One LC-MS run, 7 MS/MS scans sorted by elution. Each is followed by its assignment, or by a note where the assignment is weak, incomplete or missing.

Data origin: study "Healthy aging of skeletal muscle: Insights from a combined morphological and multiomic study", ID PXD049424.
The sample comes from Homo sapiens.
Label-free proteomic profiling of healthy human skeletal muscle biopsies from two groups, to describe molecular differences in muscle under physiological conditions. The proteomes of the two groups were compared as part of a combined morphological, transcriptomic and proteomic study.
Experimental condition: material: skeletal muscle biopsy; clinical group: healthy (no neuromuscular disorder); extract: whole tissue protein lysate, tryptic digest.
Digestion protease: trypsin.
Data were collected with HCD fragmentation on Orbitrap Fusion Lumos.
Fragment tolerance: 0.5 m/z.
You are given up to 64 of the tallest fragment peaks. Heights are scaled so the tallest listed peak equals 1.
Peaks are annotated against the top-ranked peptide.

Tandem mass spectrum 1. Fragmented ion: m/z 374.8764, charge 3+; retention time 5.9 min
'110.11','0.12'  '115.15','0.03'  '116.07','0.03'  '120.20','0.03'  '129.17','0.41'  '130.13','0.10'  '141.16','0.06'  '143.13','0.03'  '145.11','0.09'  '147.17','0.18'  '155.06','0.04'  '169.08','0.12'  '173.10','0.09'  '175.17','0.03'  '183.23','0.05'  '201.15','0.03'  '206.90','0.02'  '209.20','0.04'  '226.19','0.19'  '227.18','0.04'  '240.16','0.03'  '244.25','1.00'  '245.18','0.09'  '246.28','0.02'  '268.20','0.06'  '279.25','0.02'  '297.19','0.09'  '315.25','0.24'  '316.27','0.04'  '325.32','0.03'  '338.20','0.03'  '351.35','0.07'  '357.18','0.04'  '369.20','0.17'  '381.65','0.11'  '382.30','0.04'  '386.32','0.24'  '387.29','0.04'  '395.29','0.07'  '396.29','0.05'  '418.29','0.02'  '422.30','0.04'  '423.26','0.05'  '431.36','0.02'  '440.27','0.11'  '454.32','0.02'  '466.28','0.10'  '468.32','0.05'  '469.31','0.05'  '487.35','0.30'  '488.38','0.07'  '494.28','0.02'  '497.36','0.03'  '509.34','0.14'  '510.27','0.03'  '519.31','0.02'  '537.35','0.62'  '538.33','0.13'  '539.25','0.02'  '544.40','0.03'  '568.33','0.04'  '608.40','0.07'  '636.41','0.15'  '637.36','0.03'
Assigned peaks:
m/z 129.17: y1-H2O
m/z 147.17: y1
m/z 226.19: y2-H2O
m/z 244.25: y2
m/z 297.19: y3-H2O
m/z 315.25: y3
m/z 386.32: y4
m/z 387.29: y4 iso1
m/z 440.27: b9^2
m/z 466.28: b4
m/z 487.35: y5
m/z 497.36: y10^2
m/z 537.35: b5
m/z 538.33: b5 iso1
m/z 636.41: b6
m/z 637.36: b6 iso1
ID: EE(-h2o)KPAVTAAPK, 0.55; else E(-h2o)EKPAVTAAPK, 0.30
The site of the modification is ambiguous.

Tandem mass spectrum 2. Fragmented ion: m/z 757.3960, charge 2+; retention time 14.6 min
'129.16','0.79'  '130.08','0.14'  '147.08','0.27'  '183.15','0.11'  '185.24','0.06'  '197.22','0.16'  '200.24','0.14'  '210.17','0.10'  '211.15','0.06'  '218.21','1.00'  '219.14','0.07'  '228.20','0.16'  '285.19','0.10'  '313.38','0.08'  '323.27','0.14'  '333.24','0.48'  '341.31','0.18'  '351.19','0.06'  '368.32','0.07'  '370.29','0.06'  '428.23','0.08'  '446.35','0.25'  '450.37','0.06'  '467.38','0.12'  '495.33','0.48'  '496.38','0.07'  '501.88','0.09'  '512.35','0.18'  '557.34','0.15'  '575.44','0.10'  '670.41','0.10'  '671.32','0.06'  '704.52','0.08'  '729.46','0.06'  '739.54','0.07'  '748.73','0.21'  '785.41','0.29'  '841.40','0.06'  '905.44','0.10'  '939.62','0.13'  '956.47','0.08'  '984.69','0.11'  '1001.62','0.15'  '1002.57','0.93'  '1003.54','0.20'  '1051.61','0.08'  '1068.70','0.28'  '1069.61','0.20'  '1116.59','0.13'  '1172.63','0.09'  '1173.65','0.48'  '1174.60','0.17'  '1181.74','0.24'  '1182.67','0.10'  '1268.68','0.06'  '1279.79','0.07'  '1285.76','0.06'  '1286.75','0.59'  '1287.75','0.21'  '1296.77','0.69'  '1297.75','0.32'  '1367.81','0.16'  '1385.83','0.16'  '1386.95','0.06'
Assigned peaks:
m/z 129.16: y1-H2O
m/z 147.08: y1
m/z 200.24: a2 or y2-H2O
m/z 210.17: b2-H2O
m/z 218.21: y2
m/z 228.20: b2
m/z 313.38: a3
m/z 323.27: b3-H2O
m/z 333.24: y3
m/z 341.31: b3
m/z 370.29: a4
m/z 428.23: y4-H2O
m/z 446.35: y4
m/z 495.33: b5-NH3
m/z 496.38: b5-NH3 iso1
m/z 501.88: y9^2
m/z 512.35: b5
m/z 557.34: y5-H2O
m/z 575.44: y5
m/z 704.52: y6
m/z 748.73: prec-H2O^2
m/z 905.44: y8
m/z 939.62: b9
m/z 1002.57: y9
m/z 1003.54: y9 iso1
m/z 1051.61: b10-NH3
m/z 1068.70: b10
m/z 1069.61: b10 iso1
m/z 1116.59: y10
m/z 1173.65: y11
m/z 1174.60: y11 iso1
m/z 1181.74: b11
m/z 1182.67: b11 iso1
m/z 1268.68: y12-H2O
m/z 1279.79: b12-NH3
m/z 1286.75: y12
m/z 1287.75: y12 iso1
m/z 1296.77: b12
m/z 1297.75: b12 iso1
m/z 1367.81: b13
m/z 1385.83: y13
m/z 1386.95: y13 iso1
ID: KVLGNPSNEELN(deam)AK, 0.99

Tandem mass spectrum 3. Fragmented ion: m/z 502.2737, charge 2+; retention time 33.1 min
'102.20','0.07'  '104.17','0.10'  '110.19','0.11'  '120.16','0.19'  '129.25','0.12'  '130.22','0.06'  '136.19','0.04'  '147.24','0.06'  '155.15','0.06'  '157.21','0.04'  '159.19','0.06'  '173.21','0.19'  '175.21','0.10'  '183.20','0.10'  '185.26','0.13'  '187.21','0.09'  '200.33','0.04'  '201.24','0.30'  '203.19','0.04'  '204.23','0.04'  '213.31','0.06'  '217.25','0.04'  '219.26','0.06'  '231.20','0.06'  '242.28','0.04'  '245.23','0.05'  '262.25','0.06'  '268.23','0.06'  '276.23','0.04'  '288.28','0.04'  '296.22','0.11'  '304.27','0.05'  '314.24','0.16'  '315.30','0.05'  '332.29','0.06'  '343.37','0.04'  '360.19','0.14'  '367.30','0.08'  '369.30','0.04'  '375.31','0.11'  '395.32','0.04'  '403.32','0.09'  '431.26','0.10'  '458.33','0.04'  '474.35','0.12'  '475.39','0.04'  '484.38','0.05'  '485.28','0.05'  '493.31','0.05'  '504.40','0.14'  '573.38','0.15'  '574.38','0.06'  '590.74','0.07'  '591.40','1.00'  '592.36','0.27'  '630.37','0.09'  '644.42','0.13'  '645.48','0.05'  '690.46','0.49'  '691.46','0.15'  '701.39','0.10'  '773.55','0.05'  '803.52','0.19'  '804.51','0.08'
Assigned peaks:
m/z 102.20: a1
m/z 157.21: y1-H2O
m/z 173.21: a2
m/z 175.21: y1
m/z 183.20: b2-H2O
m/z 201.24: b2
m/z 245.23: y2-NH3
m/z 262.25: y2
m/z 296.22: b3-H2O
m/z 314.24: b3
m/z 375.31: y3
m/z 395.32: b4-H2O
m/z 493.31: prec-H2O^2
m/z 504.40: y4
m/z 573.38: y5-H2O
m/z 591.40: y5
m/z 592.36: y5 iso1
m/z 690.46: y6
m/z 691.46: y6 iso1
m/z 803.52: y7
m/z 804.51: y7 iso1
ID: EALVSQ(deam)LSR, 0.98

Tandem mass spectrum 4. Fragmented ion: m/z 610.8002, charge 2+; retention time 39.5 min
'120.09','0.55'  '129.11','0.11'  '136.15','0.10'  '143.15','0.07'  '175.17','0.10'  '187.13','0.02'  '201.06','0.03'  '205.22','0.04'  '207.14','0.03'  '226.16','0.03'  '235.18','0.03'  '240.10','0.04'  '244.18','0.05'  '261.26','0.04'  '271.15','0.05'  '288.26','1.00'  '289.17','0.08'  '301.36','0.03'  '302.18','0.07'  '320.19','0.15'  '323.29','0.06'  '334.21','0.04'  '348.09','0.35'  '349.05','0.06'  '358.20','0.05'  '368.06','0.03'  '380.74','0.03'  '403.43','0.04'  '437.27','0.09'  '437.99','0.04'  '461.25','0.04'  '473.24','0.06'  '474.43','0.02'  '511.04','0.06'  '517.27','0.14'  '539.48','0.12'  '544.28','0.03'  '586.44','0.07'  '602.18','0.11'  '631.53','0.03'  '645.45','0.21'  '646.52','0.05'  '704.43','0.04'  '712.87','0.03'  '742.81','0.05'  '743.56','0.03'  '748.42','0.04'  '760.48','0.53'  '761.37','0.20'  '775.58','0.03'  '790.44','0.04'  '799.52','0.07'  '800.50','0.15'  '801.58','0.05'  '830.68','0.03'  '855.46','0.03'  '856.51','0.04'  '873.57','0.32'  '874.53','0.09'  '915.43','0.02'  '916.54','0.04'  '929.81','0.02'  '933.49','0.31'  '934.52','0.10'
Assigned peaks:
m/z 120.09: F immonium
m/z 175.17: y1
m/z 201.06: b2
m/z 288.26: y2
m/z 320.19: a3
m/z 323.29: y5^2
m/z 348.09: b3
m/z 380.74: y6^2
m/z 403.43: y3
m/z 437.27: y7^2
m/z 461.25: b4
m/z 517.27: y4
m/z 539.48: y9^2
m/z 602.18: prec-H2O^2
m/z 645.45: y5
m/z 646.52: y5 iso1
m/z 704.43: b6
m/z 760.48: y6
m/z 761.37: y6 iso1
m/z 790.44: a7
m/z 800.50: b7-H2O
m/z 801.58: b7-H2O iso1
m/z 855.46: y7-H2O
m/z 856.51: y7-NH3
m/z 873.57: y7
m/z 874.53: y7 iso1
m/z 915.43: b8-H2O
m/z 933.49: b8
m/z 934.52: b8 iso1
ID: (fo)-DGFIDKNDLR, 0.90

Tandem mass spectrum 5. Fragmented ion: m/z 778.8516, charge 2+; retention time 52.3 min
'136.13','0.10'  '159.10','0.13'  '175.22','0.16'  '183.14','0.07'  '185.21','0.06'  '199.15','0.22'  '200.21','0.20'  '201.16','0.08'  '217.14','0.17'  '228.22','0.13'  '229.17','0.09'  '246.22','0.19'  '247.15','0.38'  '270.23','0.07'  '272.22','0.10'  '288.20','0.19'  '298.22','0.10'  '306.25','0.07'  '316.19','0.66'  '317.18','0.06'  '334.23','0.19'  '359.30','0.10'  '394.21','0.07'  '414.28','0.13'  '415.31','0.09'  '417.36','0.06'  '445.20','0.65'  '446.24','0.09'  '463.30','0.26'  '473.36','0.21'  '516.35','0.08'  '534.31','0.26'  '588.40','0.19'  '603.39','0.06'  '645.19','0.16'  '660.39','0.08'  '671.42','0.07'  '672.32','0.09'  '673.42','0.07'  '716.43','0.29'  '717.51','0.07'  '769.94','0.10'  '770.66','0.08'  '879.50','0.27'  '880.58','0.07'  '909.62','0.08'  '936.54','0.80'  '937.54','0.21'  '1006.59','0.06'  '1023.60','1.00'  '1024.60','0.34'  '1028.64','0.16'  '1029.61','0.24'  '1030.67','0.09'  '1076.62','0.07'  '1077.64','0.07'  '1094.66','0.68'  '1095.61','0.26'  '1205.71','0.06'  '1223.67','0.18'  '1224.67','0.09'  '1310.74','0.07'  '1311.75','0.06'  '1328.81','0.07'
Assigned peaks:
m/z 136.13: Y immonium
m/z 175.22: y1
m/z 228.22: y2-H2O
m/z 246.22: y2
m/z 247.15: b2
m/z 306.25: a3
m/z 316.19: b3-H2O
m/z 334.23: b3
m/z 359.30: y3
m/z 445.20: b4-H2O
m/z 446.24: b4-H2O iso1
m/z 463.30: b4
m/z 473.36: y4
m/z 516.35: b5-H2O
m/z 534.31: b5
m/z 588.40: y5
m/z 660.39: b7-H2O
m/z 716.43: y6
m/z 717.51: y6 iso1
m/z 769.94: prec-H2O^2
m/z 879.50: y7
m/z 880.58: y7 iso1
m/z 936.54: y8
m/z 937.54: y8 iso1
m/z 1006.59: y9-NH3
m/z 1023.60: y9
m/z 1024.60: y9 iso1
m/z 1076.62: y10-H2O
m/z 1094.66: y10
m/z 1095.61: y10 iso1
m/z 1205.71: y11-H2O
m/z 1223.67: y11
m/z 1224.67: y11 iso1
m/z 1310.74: y12
ID: (fo)-FASEASGYQDNIAR, 0.85

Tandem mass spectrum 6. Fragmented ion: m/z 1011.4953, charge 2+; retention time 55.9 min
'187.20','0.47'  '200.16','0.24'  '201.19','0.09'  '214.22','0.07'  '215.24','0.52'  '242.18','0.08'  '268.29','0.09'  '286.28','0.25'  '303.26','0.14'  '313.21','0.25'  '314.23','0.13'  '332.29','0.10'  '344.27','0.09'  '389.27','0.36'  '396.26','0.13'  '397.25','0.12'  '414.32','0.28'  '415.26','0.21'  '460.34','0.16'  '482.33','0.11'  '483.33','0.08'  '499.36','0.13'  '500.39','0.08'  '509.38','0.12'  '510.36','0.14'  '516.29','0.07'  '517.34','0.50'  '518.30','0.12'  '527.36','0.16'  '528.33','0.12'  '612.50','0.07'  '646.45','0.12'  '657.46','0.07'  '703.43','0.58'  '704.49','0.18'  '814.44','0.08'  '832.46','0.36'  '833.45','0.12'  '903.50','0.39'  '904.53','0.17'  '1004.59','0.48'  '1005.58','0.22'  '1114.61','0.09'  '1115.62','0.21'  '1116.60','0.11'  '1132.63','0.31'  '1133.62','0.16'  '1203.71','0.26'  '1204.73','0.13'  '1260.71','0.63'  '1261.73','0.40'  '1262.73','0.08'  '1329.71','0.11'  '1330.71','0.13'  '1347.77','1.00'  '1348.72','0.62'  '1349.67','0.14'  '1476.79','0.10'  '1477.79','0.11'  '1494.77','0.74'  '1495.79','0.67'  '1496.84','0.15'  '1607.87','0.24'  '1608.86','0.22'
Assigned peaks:
m/z 187.20: a2
m/z 200.16: y2-H2O
m/z 215.24: b2
m/z 268.29: b3-H2O
m/z 286.28: b3
m/z 332.29: y4
m/z 389.27: y5
m/z 396.26: b4-H2O
m/z 414.32: b4
m/z 460.34: y6
m/z 499.36: y7-H2O or a5
m/z 509.38: b5-H2O
m/z 510.36: b5-NH3
m/z 517.34: y7
m/z 518.30: y7 iso1
m/z 527.36: b5
m/z 646.45: y8
m/z 657.46: b6-NH3
m/z 703.43: y9
m/z 704.49: y9 iso1
m/z 814.44: y10-H2O
m/z 832.46: y10
m/z 833.45: y10 iso1
m/z 903.50: y11
m/z 904.53: y11 iso1
m/z 1004.59: y12
m/z 1005.58: y12 iso1
m/z 1114.61: y13-H2O
m/z 1115.62: y13-NH3
m/z 1116.60: y13-NH3 iso1
m/z 1132.63: y13
m/z 1133.62: y13 iso1
m/z 1203.71: y14
m/z 1204.73: y14 iso1
m/z 1260.71: y15
m/z 1261.73: y15 iso1
m/z 1329.71: y16-H2O
m/z 1330.71: y16-NH3
m/z 1347.77: y16
m/z 1348.72: y16 iso1
m/z 1476.79: y17-H2O or a15
m/z 1477.79: y17-NH3
m/z 1494.77: y17
m/z 1495.79: y17 iso1
m/z 1607.87: y18
m/z 1608.86: y18 iso1
ID: TLAQLFSGAQTAEGEGAGGGAK picked at isotope +1, 0.50; else TLAQ(deam)LFSGAQTAEGEGAGGGAK, 0.30; else TLAQLFSGAQ(deam)TAEGEGAGGGAK, 0.05

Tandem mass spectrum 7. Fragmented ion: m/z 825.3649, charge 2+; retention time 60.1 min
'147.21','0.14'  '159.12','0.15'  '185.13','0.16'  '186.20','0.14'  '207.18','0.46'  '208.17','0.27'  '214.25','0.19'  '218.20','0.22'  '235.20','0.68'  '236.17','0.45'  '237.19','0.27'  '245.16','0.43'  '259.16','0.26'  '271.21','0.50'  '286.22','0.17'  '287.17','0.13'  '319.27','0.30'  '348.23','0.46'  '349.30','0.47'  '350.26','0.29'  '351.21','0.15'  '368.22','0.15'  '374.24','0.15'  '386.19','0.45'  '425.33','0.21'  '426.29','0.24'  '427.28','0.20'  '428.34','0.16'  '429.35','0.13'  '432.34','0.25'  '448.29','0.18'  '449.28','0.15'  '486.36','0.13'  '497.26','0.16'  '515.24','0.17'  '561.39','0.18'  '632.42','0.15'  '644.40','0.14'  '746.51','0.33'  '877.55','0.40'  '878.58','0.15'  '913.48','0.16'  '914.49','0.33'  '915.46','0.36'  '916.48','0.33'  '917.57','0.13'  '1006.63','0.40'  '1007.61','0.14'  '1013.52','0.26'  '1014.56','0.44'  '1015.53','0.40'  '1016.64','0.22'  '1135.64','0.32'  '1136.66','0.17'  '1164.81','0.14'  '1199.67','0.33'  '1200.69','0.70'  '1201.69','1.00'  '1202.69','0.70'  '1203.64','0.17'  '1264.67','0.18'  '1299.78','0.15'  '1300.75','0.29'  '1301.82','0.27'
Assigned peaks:
m/z 147.21: y1
m/z 218.20: y2
m/z 271.21: b2
m/z 319.27: y3
m/z 368.22: b3-H2O
m/z 386.19: b3
m/z 432.34: y4
m/z 497.26: b4-H2O
m/z 515.24: b4
m/z 561.39: y5
m/z 632.42: y6
m/z 644.40: b5
m/z 746.51: y7
m/z 877.55: y8
m/z 878.58: y8 iso1
m/z 1006.63: y9
m/z 1007.61: y9 iso1
m/z 1135.64: y10
m/z 1136.66: y10 iso1
m/z 1264.67: y11
ID: (fo)-LEDEEEMNAELTAK, 0.80